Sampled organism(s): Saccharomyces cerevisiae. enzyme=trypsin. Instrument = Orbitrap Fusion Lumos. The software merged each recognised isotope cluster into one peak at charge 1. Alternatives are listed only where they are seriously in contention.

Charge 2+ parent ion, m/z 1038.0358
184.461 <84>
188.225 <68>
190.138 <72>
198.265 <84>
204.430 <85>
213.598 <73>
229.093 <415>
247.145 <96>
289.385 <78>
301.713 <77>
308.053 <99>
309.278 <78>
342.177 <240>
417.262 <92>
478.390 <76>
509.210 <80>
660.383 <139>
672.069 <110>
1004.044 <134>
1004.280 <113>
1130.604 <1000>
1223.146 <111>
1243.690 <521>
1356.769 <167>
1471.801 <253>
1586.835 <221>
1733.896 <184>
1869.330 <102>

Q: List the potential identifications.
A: NNIFDDILPEMLLQRPF
Reliability: 0.99
Competing matches: none found

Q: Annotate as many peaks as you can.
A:
| m/z | ion |
|---|---|
| 229.093 | b2+ |
| 342.177 | b3+ |
| 660.383 | y5+ |
| 1130.604 | y9+ |
| 1243.690 | y10+ |
| 1356.769 | y11+ |
| 1471.801 | y12+ |
| 1586.835 | y13+ |
| 1733.896 | y14+ |

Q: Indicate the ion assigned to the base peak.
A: Assignment for m/z 1130.604: y9+, i.e. the last 9 residues (PEMLLQRPF), charge 1+.

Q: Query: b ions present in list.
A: b2 and b3.